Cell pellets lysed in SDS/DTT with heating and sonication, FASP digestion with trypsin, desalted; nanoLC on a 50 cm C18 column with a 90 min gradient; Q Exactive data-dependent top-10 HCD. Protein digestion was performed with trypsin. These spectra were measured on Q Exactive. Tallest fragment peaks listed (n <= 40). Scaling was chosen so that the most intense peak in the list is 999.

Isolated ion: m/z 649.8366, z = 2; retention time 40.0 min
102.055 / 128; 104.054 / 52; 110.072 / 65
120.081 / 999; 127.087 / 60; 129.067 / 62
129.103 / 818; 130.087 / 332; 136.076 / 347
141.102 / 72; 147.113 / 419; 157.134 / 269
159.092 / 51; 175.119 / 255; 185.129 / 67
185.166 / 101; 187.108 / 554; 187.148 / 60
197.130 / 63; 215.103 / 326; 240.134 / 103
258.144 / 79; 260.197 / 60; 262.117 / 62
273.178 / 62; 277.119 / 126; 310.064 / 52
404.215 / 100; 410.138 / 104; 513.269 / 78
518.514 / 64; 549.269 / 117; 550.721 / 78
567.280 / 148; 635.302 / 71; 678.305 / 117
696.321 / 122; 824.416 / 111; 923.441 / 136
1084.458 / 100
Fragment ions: imm(F) (120.08); y1-H2O (129.10); a2 (187.11); y1 (147.11); imm(Y) (136.08); y1-NH3 (130.09); b2 (215.10); y5 (567.28); imm(E) (102.06); y6 (696.32); y6-H2O (678.31); y5-H2O (549.27); y7 (824.42); y4 (404.22); y2-H2O (258.14); int(GA) (129.07)
Shortlist:
#1 DVFLKEYGAEK | secure, 99%
Mods: none; Elemental formula: C60H91N13O19; Calculated monoisotopic mass: 1297.6554 Da; Explained intensity: 68%; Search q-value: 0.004; Source protein: Pentapeptide repeat family protein (FUT82_07005, A0A0B7H1J5); Residues: 11-21; Residues whose order the peaks leave open: D1-V2, F3-L4, G8-E10